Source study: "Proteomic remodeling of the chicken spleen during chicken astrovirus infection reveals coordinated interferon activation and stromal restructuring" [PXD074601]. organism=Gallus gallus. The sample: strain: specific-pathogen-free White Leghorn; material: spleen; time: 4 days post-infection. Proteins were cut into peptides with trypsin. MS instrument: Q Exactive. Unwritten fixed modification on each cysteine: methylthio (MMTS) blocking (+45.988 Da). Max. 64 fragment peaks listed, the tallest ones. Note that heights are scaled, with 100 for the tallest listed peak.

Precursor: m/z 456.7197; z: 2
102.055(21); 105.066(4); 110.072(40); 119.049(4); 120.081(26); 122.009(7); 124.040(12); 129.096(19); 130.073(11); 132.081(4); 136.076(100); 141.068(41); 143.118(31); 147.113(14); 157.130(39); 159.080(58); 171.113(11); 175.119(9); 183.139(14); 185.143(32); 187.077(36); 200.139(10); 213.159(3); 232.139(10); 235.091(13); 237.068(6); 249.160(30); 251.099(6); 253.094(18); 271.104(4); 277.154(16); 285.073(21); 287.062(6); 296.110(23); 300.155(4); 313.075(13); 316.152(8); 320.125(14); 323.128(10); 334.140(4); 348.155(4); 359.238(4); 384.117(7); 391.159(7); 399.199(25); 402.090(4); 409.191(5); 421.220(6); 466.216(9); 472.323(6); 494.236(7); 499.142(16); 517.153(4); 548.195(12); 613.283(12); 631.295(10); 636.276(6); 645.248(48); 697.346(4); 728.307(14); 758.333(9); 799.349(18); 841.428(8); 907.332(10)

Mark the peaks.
{"147.113": "y1 +K", "296.110": "y2 +C", "409.191": "y3 +L", "466.216": "y4 +G", "613.283": "y5 +F", "728.307": "y6 +D", "799.349": "y7 +A", "300.155": "b3 +IAD", "120.081": "imm(F)"}

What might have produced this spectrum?
IADFGLCK (0.99)

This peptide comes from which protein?
Serine/threonine-protein kinase N2 (PKN2, E1BYS6), residues 856 to 863 (shared; other genes: 1).

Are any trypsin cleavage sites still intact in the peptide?
There are none.

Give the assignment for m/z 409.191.
The ion observed at m/z 409.191 is y3. It represents the last 3 residues (LCK), charge 1+.